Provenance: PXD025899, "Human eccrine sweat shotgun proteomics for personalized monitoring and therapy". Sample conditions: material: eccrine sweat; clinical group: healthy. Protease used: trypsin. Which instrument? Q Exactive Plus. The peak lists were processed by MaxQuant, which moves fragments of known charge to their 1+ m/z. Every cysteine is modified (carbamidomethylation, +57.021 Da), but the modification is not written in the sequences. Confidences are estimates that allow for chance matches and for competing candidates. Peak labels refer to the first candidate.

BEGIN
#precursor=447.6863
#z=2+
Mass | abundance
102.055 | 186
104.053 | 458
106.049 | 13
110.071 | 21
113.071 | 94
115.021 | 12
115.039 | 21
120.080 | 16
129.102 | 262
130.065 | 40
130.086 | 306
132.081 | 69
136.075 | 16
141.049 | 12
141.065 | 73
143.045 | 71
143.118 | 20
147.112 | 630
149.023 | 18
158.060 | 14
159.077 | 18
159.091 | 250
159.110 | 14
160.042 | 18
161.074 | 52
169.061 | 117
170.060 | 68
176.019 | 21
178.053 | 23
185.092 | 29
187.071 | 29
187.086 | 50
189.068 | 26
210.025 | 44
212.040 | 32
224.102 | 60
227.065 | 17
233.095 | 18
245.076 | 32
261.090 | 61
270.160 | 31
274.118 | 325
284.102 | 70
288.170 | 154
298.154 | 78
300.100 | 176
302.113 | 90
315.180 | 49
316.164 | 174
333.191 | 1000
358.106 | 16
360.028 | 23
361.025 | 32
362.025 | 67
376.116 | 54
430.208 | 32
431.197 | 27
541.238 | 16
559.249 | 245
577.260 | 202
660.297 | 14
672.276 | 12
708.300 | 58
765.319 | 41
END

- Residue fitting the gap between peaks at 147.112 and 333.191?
  The gap is 186.079, which matches tryptophan (W), residue mass 186.079.

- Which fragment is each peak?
  a1 at 102.06 | imm. M at 104.05 | y1-H2O at 129.10 | y1-NH3 at 130.09 | y1 at 147.11 | a2 at 159.08 | imm. W at 159.09 | internal GM-CO at 161.07 | b2-H2O at 169.06 | b2 at 187.07 | internal GM at 189.07 | internal ED-H2O at 227.07 | internal ME-CO at 233.10 | internal ED at 245.08 | internal ME at 261.09 | internal DW-CO at 274.12 | b3-H2O at 300.10 | internal DW at 302.11 | y2-H2O at 315.18 | y2-NH3 at 316.16 | y2 at 333.19 | internal MED-H2O at 358.11 | internal MED at 376.12 | y3-H2O at 430.21 | y4-H2O at 559.25 | y4 at 577.26 | y5 at 708.30 | y6 at 765.32

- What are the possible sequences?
  #1 EGMEDWK, probability 99%

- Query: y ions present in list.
  y1, y2, y4, y5 and y6.